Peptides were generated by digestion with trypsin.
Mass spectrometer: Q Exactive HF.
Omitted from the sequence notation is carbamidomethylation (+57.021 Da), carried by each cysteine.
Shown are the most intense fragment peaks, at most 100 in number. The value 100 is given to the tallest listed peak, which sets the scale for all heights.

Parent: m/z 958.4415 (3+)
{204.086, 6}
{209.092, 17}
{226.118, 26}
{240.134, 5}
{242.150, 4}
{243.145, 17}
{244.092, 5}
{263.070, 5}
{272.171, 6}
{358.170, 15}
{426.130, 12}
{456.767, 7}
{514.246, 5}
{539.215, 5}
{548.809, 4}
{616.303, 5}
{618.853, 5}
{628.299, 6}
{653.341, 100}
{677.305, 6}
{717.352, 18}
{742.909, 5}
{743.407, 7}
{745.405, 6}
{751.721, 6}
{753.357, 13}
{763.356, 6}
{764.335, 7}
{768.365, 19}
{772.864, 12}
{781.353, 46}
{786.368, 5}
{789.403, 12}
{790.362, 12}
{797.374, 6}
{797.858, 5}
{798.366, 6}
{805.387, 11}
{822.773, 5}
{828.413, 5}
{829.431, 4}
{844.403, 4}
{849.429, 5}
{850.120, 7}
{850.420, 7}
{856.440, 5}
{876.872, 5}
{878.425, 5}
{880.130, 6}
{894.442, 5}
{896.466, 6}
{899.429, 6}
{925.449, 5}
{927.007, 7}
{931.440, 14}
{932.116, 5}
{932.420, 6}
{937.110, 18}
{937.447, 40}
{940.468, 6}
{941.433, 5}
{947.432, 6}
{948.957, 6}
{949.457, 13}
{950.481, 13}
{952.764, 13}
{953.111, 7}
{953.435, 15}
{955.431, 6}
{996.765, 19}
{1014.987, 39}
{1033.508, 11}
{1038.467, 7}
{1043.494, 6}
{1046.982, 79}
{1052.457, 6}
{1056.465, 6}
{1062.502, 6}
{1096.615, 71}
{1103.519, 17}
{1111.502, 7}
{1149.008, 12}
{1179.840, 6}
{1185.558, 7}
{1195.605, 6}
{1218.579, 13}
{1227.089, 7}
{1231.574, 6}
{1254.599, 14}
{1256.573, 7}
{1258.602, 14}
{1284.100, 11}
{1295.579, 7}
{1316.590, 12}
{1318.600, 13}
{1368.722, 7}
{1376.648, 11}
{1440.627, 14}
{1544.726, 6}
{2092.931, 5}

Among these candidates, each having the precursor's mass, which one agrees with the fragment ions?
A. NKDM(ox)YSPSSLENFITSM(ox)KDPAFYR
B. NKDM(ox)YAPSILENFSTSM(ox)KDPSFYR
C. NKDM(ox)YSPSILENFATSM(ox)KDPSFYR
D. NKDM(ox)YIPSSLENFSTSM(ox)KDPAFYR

It's D: NKDM(ox)YIPSSLENFSTSM(ox)KDPAFYR.

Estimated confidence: 0.99
Fragment ions: 653.341 y5, 768.365 y6, 896.466 y7, 1043.494 y8, 1231.574 y10, 1318.600 y11, 790.362 y13(2+), 2092.931 y18, 1046.982 y18(2+), 1103.519 y19(2+), 243.145 b2, 358.170 b3, 781.353 b6, 1052.457 b9, 1254.599 y11-CH4SO, 1014.987 y18-CH4SO(2+), 1038.467 y18-NH3(2+), 226.118 b2-NH3, 717.352 b6-CH4SO, 764.335 b6-NH3, 947.432 b8-H2O, 753.357 a6, 937.110 p-CH4SO(3+), 952.764 p-NH3(3+), 426.130 DM(ox)Y internal, 514.246 PSSLE internal, 539.215 DM(ox)YI internal, 937.447 p-CH4SO(3+) M+1